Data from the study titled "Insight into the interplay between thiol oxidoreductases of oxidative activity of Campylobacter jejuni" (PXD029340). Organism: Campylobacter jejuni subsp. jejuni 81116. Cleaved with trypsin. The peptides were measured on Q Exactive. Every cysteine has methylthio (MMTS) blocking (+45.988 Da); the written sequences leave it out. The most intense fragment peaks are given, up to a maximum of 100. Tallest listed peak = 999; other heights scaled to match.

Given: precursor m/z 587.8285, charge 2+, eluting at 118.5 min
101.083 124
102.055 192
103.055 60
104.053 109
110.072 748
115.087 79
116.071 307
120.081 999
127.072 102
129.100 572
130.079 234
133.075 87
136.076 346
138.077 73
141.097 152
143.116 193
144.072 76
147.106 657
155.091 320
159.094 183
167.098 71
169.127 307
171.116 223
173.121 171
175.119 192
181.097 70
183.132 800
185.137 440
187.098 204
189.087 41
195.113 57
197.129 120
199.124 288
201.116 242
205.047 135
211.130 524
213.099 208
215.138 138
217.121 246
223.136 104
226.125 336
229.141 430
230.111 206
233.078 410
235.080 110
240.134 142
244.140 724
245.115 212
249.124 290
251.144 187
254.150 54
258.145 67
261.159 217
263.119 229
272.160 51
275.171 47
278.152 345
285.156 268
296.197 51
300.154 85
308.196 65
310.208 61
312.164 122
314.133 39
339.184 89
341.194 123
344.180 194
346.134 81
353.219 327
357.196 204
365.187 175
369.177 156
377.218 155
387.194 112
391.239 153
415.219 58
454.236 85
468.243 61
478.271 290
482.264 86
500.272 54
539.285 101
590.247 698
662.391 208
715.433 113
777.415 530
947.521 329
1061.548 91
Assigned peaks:
278.15: y(2) +MK
391.24: y(3) +L
478.27: y(4) +S
662.39: y(6) +AL
777.42: y(7) +D
947.52: y(9) +GL
1061.55: y(10) +N
285.16: b(3) +LNG
104.05: imm. M
Best match: LNGLDALSLMK
Assignment confidence: highly likely, 90%
Modified residues: none
Formula: C51H91N13O16S
Mass error: -0.3 ppm
Matched intensity: 12%
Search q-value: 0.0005
Source protein: Adenylosuccinate synthetase (purA, A8FNG4)
Residues: 317-327
Taxon: Campylobacter jejuni